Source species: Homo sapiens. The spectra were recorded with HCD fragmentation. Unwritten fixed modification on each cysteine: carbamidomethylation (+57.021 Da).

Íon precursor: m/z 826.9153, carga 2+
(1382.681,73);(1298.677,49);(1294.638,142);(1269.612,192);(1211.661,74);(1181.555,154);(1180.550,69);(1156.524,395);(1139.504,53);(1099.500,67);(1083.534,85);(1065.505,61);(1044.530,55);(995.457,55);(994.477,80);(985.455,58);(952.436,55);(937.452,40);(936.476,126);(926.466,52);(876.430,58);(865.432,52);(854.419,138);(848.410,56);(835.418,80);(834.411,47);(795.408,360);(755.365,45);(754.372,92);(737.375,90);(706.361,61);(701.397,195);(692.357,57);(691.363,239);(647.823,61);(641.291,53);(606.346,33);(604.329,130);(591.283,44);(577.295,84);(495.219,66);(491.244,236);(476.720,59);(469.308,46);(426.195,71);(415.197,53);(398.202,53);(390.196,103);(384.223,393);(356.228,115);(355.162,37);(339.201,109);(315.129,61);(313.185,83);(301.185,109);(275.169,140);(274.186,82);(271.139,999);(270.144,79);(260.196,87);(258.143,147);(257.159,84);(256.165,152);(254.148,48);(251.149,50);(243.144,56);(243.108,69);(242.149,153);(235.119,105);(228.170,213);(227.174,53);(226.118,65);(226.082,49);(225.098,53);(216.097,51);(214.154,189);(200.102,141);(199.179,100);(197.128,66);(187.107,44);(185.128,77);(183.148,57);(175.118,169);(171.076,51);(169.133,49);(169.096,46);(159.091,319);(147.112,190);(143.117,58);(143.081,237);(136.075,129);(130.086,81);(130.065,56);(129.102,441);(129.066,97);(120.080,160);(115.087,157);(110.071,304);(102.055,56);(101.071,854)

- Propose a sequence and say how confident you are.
  AAQIIGNMYSLTDQK (confident, 99%)

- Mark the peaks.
  b3 at 271.139 | imm Q at 101.071 | y1-H2O at 129.102 | y10 at 1156.524 | b4 at 384.223 | y6 at 691.363 | b2 at 143.081 | y4 at 491.244 | y11 at 1269.612 | y1 at 147.112 | a2 at 115.087 | y2-NH3 at 258.143 | y2 at 275.169 | y7 at 854.419 | y5 at 604.329 | imm Y at 136.075 | a4 at 356.228 | y3 at 390.196 | y2-H2O at 257.159 | internal-AQI at 313.185 | y1-NH3 at 130.086 | y12 at 1382.681 | y9 at 1099.500 | y8 at 985.455 | a3 at 243.144 | y10-NH3 at 1139.504